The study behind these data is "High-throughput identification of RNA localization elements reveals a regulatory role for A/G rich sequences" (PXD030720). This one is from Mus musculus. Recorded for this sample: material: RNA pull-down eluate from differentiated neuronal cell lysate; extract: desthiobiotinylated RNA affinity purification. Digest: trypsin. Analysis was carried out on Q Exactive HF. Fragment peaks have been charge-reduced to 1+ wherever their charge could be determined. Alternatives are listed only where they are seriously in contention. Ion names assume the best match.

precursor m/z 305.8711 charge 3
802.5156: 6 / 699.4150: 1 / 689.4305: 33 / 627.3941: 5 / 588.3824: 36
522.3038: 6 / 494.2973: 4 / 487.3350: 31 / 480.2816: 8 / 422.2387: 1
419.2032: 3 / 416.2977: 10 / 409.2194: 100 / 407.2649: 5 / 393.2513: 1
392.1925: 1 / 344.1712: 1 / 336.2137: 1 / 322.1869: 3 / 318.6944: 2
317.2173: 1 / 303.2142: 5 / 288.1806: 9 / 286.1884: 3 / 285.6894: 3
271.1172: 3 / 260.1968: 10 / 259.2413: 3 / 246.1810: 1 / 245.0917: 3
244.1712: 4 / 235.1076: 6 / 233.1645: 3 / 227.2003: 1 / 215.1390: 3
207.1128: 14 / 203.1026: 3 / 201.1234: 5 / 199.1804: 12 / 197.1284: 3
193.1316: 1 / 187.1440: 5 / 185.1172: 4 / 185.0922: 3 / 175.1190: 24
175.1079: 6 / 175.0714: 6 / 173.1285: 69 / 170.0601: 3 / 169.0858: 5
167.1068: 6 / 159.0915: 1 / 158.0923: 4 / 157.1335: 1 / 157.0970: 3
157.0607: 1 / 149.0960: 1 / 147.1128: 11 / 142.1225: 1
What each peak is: {"175.1190": "y1+ +R", "303.2142": "y2+ +K", "416.2977": "y3+ +L", "487.3350": "y4+ +A", "244.1712": "y4++", "588.3824": "y5+ +T", "689.4305": "y6+ +T", "802.5156": "y7+ +I", "158.0923": "y1-NH3+", "286.1884": "y2-NH3+", "285.6894": "y5-H2O++", "336.2137": "y6-H2O++", "393.2513": "y7-NH3++", "199.1804": "a2+"}
Candidate: LITTALKR (99%)
Formula: C41H78N12O11
Share of listed intensity explained: 34%
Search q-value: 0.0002
Protein: Dehydrogenase/reductase SDR family member 4 (Dhrs4, Q99LB2)
Position in protein: 100-107
Precursor neutral mass: 914.591 Da
Order not fixed by the main ion series: none